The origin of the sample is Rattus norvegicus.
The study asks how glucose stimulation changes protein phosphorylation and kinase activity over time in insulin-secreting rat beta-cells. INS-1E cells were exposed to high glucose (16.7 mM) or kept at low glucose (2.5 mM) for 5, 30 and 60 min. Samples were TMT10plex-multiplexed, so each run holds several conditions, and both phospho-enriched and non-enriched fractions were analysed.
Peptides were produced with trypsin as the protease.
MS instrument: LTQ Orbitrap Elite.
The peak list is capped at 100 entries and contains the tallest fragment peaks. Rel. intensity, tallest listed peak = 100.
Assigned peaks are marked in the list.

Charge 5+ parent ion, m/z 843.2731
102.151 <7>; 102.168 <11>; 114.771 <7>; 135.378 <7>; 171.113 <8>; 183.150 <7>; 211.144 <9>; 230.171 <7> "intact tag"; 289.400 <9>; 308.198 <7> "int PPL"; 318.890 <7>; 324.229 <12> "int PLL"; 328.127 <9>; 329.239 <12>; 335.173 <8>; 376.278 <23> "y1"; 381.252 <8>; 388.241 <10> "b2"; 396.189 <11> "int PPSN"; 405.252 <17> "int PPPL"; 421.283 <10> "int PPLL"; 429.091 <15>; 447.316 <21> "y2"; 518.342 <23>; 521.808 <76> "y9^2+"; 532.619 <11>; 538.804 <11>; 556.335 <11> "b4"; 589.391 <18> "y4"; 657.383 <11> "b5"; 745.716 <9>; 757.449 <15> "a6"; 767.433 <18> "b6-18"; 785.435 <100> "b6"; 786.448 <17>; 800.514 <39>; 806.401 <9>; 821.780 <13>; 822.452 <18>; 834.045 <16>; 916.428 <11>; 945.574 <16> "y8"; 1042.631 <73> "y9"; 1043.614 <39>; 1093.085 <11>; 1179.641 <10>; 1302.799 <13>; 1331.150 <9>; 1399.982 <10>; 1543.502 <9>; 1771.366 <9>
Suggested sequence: [+229.1629]-ASPATQPPPLLPPSNPGPDATVVGSAPTPLLPPSATAAAK[+229.1629]
Confidence: good, 90%
Could also be: none
Formula: C185[13C]8H313N45[15N]2O57
Monoisotopic mass: 4211.3248 Da
Intensity explained: 53%
Bond coverage: 9 of 39
Source protein: KH domain-containing, RNA-binding, signal transduction-associated protein 1 (Khdrbs1, Q91V33)
Protein positions: 57-96
Taxon: Rattus norvegicus
Precursor neutral mass: 4211.329 Da